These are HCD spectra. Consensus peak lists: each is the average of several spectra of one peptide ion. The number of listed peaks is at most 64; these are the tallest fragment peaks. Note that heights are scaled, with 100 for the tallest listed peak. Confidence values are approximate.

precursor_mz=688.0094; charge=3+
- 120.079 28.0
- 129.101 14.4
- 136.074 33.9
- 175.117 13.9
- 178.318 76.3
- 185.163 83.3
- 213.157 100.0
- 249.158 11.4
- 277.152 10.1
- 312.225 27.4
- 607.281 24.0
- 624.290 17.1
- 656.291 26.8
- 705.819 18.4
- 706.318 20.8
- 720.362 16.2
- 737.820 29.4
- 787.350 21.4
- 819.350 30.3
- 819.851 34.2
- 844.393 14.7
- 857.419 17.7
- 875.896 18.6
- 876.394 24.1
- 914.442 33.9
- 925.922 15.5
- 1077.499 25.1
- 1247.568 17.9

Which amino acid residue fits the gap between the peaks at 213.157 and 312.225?
Observed 99.068, residue mass 99.068, matched to valine (V).

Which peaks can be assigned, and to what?
213.157 [b2]; 185.163 [a2]; 819.851 [y13^2+ 13C]; 914.442 [y8]; 136.074 [Imm-Y]; 819.350 [y13^2+]; 737.820 [y12^2+]; 312.225 [b3]; 656.291 [y11^2+]; 1077.499 [y9]; 876.394 [y14^2+ 13C]; 607.281 [y5]; 787.350 [y13-64^2+]; 706.318 [y12-64^2+ 13C]; 875.896 [y14^2+]; 705.819 [y12-64^2+]; 1247.568 [y11-64]; 857.419 [y7]; 624.290 [y11-64^2+]; 720.362 [y6]; 175.117 [y1]; 249.158 [internal LY-28]; 277.152 [internal LY]

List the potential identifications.
1) VLVLYYSM(ox)YGHIETMAR, probability 99%

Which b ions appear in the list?
b2 and b3.

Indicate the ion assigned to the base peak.
The identity of the m/z 213.157 peak is b2: the first 2 residues (VL), charge 1+.

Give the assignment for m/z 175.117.
The ion at m/z 175.117 is y1, corresponding to the last residue (R), charge 1+.

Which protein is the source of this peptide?
NAD(P)H dehydrogenase (quinone) (wrbA, P0A8G6), residues 4 to 20.